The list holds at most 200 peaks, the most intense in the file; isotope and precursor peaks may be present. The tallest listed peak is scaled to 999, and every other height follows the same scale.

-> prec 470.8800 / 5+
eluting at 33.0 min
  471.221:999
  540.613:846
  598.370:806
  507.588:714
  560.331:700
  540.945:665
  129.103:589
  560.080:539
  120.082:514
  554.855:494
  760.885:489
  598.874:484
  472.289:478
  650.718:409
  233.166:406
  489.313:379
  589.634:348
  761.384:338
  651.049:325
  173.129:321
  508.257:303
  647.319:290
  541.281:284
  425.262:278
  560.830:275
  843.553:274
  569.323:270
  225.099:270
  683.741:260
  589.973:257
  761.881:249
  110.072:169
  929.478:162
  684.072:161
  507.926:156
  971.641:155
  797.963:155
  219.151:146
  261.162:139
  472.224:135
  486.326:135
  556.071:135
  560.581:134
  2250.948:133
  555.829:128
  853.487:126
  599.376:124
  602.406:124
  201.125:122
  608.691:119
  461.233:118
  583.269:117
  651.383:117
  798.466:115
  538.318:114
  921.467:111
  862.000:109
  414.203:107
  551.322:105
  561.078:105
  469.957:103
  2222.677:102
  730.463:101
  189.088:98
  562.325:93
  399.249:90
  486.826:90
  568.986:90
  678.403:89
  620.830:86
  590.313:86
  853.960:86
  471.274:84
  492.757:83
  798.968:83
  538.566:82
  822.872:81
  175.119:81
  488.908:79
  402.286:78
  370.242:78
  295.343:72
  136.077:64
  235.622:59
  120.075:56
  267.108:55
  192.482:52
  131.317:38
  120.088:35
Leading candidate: ISTVKVQGNDISHKLQISKVR - 99%
Formula: C102H180N32O31
Monoisotopic mass: 2349.3492 Da
Matched intensity: 31%
Backbone bonds with an ion: 14 of 20
Source protein: V-set and transmembrane domain-containing protein 2A (VSTM2A, Q8TAG5)
Organism: Homo sapiens
Observed mass: 2349.364 Da
Order not shown by the fragments: I1-S2, K5-V6, G8-I11, K19-V20
Assigned peaks: y1 +R = 175.12 | y3 +KV = 402.29 | y4 +S = 489.31 | y5 +I = 602.41 | y6 +Q = 730.46 | y7 +L = 843.55 | y8 +K = 971.64 | y8 2+ = 486.33 | y9 2+ +H = 554.86 | y9 3+ = 370.24 | y10 2+ +S = 598.37 | y10 3+ = 399.25 | y14 2+ = 797.96 | y15 2+ +Q = 862.00 | y17 3+ +KV = 650.72 | y18 3+ +V = 683.74 | b2 +IS = 201.13 | y15-NH3 2+ = 853.49 | b11-H2O 2+ = 569.32 | a2 = 173.13 | immonium H = 110.07 | y8 2+ isotope = 486.83 | y10 2+ isotope = 598.87 | y10 2+ 2nd isotope = 599.38 | y17 3+ isotope = 651.05 | y17 3+ 2nd isotope = 651.38 | y18 3+ isotope = 684.07 | y14 2+ isotope = 798.47 | y14 2+ 2nd isotope = 798.97

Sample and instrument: Sample from Homo sapiens. Protease: trypsin. Peptides were fragmented with HCD.